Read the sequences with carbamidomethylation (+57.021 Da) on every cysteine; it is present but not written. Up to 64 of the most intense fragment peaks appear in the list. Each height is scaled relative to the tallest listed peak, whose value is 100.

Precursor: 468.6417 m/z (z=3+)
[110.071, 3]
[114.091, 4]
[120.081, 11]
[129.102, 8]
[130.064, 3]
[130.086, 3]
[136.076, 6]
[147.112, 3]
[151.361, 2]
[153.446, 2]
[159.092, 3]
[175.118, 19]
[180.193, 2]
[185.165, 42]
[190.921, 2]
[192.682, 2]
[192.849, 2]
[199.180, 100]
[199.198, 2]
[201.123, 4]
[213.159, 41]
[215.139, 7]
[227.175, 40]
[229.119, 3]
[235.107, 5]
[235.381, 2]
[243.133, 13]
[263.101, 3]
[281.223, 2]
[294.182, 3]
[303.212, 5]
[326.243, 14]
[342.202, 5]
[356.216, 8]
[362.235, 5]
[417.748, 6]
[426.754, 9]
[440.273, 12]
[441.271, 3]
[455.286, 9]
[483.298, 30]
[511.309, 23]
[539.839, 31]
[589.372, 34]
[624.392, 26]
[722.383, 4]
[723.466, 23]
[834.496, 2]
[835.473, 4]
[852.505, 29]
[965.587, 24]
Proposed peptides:
  LIVLLEVLAHKR (confidence 0.99)
PTMs: none
Theoretical neutral mass: 1402.9024 Da
Error: +0.6 ppm
Intensity explained: 88%
Bond coverage: 10 of 11
Order not shown by the fragments: none
Ions assigned:
110.071,imm(H)
175.118,y1
185.165,int(IV-CO)
199.180,a2
201.123,int(EV-CO)
213.159,int(IV)
215.139,int(LE-CO)
227.175,b2
229.119,int(EV)
243.133,int(LE)
303.212,y2
326.243,b3
342.202,int(LEV)
356.216,int(LLE)
362.235,y6^2
417.748,y7-H2O^2
426.754,y7^2
440.273,y3
455.286,int(VLLE)
483.298,y8^2
511.309,y4
539.839,y9^2
589.372,y10^2
624.392,y5
723.466,y6
834.496,y7-H2O
835.473,y7-NH3
852.505,y7
965.587,y8

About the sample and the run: Digestion: trypsin. Run on Q Exactive HF-X, fragmented with HCD.